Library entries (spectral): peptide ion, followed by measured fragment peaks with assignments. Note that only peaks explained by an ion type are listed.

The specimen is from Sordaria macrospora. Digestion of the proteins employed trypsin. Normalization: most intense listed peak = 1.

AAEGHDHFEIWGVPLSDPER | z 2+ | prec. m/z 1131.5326
    175.119	0.12 <y1>
    253.092	0.03 <internal HD>
    310.112	0.02 <internal GHD>
    383.201	0.02 <y3-H2O>
    384.186	0.04 <y3-NH3>
    401.213	1.00 <y3>
    413.201	0.02 <internal PLSD>
    438.208	0.06 <a5>
    439.157	0.01 <internal EGHD>
    466.203	0.07 <b5>
    516.240	0.03 <y4>
    563.221	0.02 <b6-H2O>
    581.231	0.24 <b6>
    603.270	0.04 <y5>
    690.295	0.09 <a7>
    718.288	0.18 <b7>
    796.385	0.04 <y7-NH3>
    813.409	0.70 <y7>
    837.363	0.08 <a8>
    865.357	0.17 <b8>
    912.472	0.05 <y8>
    966.399	0.03 <a9>
    969.497	0.26 <y9>
    994.399	0.27 <b9>
    1051.989	0.02 <y18-NH3^2>
    1079.482	0.04 <a10>
    1089.470	0.03 <b10-H2O>
    1107.484	0.31 <b10>
    1155.577	0.31 <y10>
    1265.560	0.02 <a11>
    1268.661	0.14 <y11>
    1293.563	0.12 <b11>
    1350.585	0.10 <b12>
    1397.701	0.20 <y12>
    1431.640	0.03 <b13-H2O>
    1449.652	0.34 <b13>
    1544.780	0.09 <y13>
    1681.826	0.17 <y14>
    1843.825	0.05 <b17-H2O>
    1861.848	0.37 <b17>
Assignment confidence: near certain, 99%

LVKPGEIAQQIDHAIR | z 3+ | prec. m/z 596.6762
    155.081	0.16 <internal PG>
    175.119	0.23 <y1>
    185.164	0.55 <a2>
    213.159	0.13 <b2>
    228.171	0.15 <internal VK>
    248.653	0.10 <y4^2>
    284.124	0.70 <internal PGE>
    288.203	0.06 <y2>
    306.166	0.04 <y5^2>
    359.242	0.18 <y3>
    397.209	0.27 <internal PGEI>
    468.243	0.17 <internal PGEIA>
    496.299	0.91 <y4>
    525.955	0.05 <y14^3>
    611.325	0.60 <y5>
    624.370	0.05 <b6>
    788.432	0.05 <y14^2>
    835.446	0.07 <y7-NH3>
    852.465	0.50 <y7>
    963.501	0.15 <y8-NH3>
    980.526	0.39 <y8>
    1051.560	1.00 <y9>
    1350.709	0.06 <y12>
    1558.843	0.09 <y14-NH3>
Assignment confidence: near certain, 99%